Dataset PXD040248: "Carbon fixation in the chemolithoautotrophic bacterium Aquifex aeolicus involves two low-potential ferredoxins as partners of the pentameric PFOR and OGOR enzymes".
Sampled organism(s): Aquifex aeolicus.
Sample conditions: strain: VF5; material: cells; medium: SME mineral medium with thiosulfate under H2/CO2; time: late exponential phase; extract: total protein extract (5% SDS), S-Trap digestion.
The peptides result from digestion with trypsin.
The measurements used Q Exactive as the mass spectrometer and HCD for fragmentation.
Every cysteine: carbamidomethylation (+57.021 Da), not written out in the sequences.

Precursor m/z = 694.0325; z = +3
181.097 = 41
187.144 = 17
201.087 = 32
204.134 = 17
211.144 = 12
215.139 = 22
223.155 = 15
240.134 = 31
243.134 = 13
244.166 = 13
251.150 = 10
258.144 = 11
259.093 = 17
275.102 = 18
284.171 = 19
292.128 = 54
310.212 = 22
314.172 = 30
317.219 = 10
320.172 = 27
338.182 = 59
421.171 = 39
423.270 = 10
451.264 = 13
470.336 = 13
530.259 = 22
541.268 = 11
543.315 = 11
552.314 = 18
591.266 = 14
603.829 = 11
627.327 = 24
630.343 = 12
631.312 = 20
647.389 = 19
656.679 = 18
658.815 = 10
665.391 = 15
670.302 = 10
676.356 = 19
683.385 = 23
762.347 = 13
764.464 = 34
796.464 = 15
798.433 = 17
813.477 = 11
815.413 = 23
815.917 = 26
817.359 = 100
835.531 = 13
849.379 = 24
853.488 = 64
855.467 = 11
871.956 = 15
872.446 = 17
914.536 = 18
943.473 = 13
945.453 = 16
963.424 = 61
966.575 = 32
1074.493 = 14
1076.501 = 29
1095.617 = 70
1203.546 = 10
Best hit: LSHITIVLEEKPEGKEEE
Match probability: 99%
Other possibilities: none found
Monoisotopic mass: 2079.0736 Da; Error: +1.0 ppm; Bond coverage: 11 of 17; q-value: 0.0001; Protein: Large ribosomal subunit protein uL22 (rplV, O66436); Organism: Aquifex aeolicus; Neutral mass: 2079.076 Da
What each peak is:
259.093	y2-18
320.172	b3-18
338.182	b3
423.270	a4
451.264	b4
552.314	b5
591.266	y5
627.327	y16^3
647.389	b6-18
658.815	y11^2
665.391	b6
670.302	PEGKEE internal
764.464	b7
815.413	y14^2
815.917	y14^2 13C
817.359	y7
871.956	y15^2
945.453	y8
1074.493	y9
1203.546	y10